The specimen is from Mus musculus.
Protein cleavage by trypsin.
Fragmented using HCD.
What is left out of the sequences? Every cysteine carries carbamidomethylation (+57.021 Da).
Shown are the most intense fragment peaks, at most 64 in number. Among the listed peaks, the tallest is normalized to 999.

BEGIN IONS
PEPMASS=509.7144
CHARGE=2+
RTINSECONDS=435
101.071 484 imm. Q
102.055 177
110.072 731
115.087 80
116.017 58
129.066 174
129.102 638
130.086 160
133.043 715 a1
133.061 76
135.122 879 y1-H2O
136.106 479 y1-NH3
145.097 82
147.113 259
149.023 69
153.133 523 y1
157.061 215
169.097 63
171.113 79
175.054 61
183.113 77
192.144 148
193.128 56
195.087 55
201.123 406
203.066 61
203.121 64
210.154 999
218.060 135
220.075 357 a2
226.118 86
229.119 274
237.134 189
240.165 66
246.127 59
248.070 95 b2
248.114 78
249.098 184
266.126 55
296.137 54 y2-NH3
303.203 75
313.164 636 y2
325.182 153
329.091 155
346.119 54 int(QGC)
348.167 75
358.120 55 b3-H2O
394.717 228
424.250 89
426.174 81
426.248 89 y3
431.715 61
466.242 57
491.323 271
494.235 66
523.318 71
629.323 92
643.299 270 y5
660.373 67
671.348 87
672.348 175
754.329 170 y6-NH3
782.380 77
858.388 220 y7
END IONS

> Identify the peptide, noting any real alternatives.
1) CSQGCICK[+6.0201] - 99%